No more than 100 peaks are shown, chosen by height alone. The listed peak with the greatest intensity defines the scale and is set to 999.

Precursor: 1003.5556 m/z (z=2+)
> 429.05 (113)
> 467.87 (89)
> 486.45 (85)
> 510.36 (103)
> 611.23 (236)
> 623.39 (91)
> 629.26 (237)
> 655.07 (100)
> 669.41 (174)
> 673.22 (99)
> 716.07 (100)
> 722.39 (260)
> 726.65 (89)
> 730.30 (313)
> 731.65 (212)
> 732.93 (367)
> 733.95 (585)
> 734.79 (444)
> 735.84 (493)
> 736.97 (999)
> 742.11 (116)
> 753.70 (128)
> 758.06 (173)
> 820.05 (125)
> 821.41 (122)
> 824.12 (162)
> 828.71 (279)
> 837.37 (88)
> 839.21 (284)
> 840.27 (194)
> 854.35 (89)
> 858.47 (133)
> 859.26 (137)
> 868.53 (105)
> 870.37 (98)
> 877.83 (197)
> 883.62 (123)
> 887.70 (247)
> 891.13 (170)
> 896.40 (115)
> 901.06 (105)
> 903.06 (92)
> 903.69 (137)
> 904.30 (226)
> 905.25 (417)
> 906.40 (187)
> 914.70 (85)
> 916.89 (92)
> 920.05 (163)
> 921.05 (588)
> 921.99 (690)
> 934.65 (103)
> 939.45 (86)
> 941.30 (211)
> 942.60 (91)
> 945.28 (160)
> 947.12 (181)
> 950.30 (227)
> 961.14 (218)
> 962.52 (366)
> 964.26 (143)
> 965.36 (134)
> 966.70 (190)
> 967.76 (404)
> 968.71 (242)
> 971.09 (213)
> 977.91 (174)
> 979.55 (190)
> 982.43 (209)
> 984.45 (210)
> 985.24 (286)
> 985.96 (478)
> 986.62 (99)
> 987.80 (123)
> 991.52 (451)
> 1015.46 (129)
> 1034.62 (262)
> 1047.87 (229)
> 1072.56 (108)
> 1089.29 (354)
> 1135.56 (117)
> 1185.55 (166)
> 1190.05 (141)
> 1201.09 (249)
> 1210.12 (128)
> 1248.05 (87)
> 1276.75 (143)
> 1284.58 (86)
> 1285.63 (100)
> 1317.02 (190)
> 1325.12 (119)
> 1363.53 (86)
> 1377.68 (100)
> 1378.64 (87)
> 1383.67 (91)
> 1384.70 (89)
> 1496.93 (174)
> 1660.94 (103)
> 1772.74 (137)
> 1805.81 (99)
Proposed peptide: [+42.0106]-ASLDTVTGDLGLVVLYLSK [very likely]
Molecular formula: C91H152N20O30
Calculated monoisotopic mass: 2005.0983 Da
Matched intensity: 19%
Backbone bonds with an ion: 12 of 18
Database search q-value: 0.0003
Order not shown by the fragments: L3-D4, T5-V6, G8-L10, Y16-L17, S18-K19
Ions assigned:
- 429.05: b_4
- 510.36: y_4
- 611.23: b_6-H2O
- 623.39: y_5
- 629.26: b_6
- 722.39: y_6
- 730.30: b_7
- 821.41: y_7
- 903.69: y_17^2
- 934.65: y_8
- 947.12: y_18^2
- 991.52: y_9
- 1015.46: b_10
- 1072.56: b_11
- 1185.55: b_12
- 1276.75: y_12
- 1284.58: b_13
- 1377.68: y_13
- 1378.64: y_13+i
- 1383.67: b_14
- 1384.70: b_14+i
- 1496.93: b_15
- 1772.74: b_17
- 1805.81: y_17

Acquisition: The protease here was trypsin. Fragmentation was done with CID. Fragments were measured at unit resolution, so match them within 0.5 m/z.